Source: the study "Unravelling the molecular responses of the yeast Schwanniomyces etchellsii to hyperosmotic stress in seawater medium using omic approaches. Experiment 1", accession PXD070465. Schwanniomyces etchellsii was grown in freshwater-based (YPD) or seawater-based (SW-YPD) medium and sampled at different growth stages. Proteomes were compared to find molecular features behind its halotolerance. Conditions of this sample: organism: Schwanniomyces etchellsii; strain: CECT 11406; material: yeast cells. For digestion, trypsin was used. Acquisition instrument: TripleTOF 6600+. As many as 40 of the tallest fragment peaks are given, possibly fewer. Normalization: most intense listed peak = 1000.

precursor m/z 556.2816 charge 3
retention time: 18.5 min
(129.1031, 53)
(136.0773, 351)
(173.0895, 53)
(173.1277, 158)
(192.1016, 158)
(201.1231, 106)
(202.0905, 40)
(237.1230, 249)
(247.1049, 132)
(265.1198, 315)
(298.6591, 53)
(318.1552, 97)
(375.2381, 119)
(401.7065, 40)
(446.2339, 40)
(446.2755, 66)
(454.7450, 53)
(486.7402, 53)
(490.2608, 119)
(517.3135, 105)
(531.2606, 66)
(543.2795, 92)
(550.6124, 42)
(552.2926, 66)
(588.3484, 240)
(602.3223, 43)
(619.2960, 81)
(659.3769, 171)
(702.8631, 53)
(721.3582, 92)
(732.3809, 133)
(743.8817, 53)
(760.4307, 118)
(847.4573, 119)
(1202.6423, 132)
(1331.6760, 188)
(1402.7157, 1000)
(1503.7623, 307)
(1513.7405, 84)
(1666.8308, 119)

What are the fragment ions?
375.2381 (y3), 490.2608 (y4), 619.2960 (y5), 732.3809 (y6), 552.2926 (y9^2), 1202.6423 (y10), 1331.6760 (y11), 1402.7157 (y12), 1503.7623 (y13), 265.1198 (b2), 543.2795 (y9-H2O^2), 743.8817 (y13-NH3^2), 247.1049 (b2-H2O), 237.1230 (a2), 550.6124 (p-NH3^3), 1666.8308 (p), 173.1277 (int LS-CO), 201.1231 (int LS), 136.0773 (imm(Y))

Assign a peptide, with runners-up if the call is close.
YTAEVENKLEDLSR
Probability: 99%
Other candidates: n/a

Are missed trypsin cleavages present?
Cleavage was missed after K8, for a total of 1.